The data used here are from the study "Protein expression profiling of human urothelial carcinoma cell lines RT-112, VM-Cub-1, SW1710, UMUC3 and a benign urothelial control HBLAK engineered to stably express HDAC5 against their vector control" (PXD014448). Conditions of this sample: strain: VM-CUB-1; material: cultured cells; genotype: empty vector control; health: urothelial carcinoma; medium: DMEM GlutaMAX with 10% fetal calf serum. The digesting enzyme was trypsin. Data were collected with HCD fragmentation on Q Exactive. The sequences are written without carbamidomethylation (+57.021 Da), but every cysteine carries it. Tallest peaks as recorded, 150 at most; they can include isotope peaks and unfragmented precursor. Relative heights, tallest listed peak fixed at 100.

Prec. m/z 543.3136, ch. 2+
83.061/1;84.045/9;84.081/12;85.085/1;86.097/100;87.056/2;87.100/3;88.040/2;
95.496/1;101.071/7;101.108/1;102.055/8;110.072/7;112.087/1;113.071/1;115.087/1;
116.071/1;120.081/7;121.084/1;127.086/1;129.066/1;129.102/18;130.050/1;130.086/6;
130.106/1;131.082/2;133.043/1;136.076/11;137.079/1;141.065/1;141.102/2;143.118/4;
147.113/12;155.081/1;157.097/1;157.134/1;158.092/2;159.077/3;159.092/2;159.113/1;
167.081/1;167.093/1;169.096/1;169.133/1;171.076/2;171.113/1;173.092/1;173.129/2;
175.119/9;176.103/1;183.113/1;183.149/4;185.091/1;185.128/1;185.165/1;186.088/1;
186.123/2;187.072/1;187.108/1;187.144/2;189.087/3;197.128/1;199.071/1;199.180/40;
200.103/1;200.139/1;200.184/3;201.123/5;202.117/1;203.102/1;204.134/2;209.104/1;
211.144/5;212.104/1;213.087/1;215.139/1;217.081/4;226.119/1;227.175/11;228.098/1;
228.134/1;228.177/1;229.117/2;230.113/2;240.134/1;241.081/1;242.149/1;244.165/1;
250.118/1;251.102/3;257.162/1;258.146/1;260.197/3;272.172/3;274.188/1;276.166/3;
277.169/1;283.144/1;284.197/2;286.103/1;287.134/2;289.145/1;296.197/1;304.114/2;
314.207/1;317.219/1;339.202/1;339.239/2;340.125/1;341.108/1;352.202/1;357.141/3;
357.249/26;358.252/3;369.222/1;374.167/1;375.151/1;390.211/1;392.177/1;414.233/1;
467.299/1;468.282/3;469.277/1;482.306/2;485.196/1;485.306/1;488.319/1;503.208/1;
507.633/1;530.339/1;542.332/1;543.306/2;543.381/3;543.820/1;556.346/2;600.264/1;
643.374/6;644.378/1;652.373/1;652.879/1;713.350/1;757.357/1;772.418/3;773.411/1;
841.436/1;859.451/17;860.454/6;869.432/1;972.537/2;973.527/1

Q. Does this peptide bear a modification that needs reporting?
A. None.

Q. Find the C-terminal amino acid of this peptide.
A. K = lysine.

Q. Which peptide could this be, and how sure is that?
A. LLSESAQPLK (0.99)

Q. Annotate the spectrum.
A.
immonium L/I 86.097
a2 199.180
y3 357.249
y1-18 129.102
y8 859.451
immonium K-17 84.081
y1 147.113
b2 227.175
immonium E-18 84.045
immonium E 102.055
immonium Q 101.071
y8 M+1 860.454
y1-17 130.086
y6 643.374
internal-LS 201.123
internal-PL 211.144
internal-PL-28 183.149
internal-SE 217.081
y3 M+1 358.252
immonium L/I M+1 87.100
y4-17 468.282
internal-SA 159.077
a2 M+1 200.184
internal-SE-28 189.087
y2 260.197
y7 772.418
internal-LS-28 173.129
y9 972.537
internal-SAQ 287.134
internal-SA-28 131.082
internal-SES 304.114
y5 556.346
y3-18 339.239
internal-SESA 375.151
internal-LS-18 183.113
internal-QP 226.119
internal-SA-18 141.065
y4-18 467.299
y6 M+1 644.378
internal-SES-18 286.103
internal-SE-18 199.071
y1-18 M+1 130.106
internal-AQ 200.103
b3 314.207
y8-18 841.436
b3-18 296.197
immonium K 101.108
y4 485.306
b2 M+1 228.177
immonium K-17 M+1 85.085
internal-QPL 339.202

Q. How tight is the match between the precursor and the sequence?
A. The theoretical m/z is 543.3137, which gives an error of -0.2 ppm.